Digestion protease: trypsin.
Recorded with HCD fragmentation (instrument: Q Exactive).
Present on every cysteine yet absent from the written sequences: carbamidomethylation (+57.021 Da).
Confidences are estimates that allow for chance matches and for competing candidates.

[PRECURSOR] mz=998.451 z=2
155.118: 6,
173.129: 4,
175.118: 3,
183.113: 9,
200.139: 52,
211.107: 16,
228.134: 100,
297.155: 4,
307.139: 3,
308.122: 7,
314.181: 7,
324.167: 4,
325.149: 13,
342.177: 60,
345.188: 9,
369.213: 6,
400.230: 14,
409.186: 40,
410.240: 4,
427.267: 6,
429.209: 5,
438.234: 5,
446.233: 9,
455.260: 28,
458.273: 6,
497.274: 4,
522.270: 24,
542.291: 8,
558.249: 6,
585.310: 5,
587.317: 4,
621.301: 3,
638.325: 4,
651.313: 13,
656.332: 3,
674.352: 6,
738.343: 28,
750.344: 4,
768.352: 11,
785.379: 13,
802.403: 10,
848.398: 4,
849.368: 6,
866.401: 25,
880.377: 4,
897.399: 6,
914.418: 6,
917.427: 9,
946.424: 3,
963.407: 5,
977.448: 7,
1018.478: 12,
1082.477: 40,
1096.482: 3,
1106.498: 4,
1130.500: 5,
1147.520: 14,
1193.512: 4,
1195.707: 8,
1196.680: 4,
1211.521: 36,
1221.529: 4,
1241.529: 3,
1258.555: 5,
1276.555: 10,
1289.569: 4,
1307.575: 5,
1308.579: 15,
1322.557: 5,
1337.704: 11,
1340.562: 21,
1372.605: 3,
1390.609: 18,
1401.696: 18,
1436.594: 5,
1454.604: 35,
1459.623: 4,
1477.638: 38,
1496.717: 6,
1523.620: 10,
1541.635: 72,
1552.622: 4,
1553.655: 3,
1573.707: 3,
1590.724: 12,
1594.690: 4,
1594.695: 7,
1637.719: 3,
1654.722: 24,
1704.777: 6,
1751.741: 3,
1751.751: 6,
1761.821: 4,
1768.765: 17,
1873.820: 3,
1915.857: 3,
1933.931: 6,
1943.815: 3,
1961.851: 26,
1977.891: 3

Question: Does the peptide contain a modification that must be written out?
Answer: Yes, it has oxidation on M16.

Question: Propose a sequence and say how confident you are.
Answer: {"NLNLSNEETDQSEIRM(ox)S": "99%"}

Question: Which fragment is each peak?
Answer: y3+ at 409.186 | y4+ at 522.270 | y5+ at 651.313 | y6+ at 738.343 | y7+ at 866.401 | y9+ at 1082.477 | y10+ at 1211.521 | y11+ at 1340.562 | y12+ at 1454.604 | y13+ at 1541.635 | y14+ at 1654.722 | y15+ at 1768.765 | b2+ at 228.134 | b3+ at 342.177 | b4+ at 455.260 | b5+ at 542.291 | b6+ at 656.332 | b7+ at 785.379 | b8+ at 914.418 | b10+ at 1130.500 | b11+ at 1258.555 | y3-CH4SO+ at 345.188 | y4-CH4SO+ at 458.273 | y5-CH4SO+ at 587.317 | y7-CH4SO+ at 802.403 | y7-H2O+ at 848.398 | y7-NH3+ at 849.368 | y8-CH4SO+ at 917.427 | y9-CH4SO+ at 1018.478 | y10-CH4SO+ at 1147.520 | y10-H2O+ at 1193.512 | y11-H2O+ at 1322.557 | y12-CH4SO+ at 1390.609 | y12-H2O+ at 1436.594 | y13-CH4SO+ at 1477.638 | y13-H2O+ at 1523.620 | y14-CH4SO+ at 1590.724 | y15-NH3+ at 1751.741 | b2-NH3+ at 211.107 | b3-H2O+ at 324.167 | b3-NH3+ at 325.149 | b4-NH3+ at 438.234 | b6-H2O+ at 638.325 | b7-NH3+ at 768.352 | b8-NH3+ at 897.399 | b11-NH3+ at 1241.529 | b16-NH3+ at 1873.820 | a2+ at 200.139 | a3+ at 314.181 | a4+ at 427.267 | NLSN internal at 429.209

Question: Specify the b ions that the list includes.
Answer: b2, b3, b4, b5, b6, b7, b8, b10 and b11.

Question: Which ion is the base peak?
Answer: m/z 228.134 represents b2+, namely the first 2 residues (NL), charge 1+.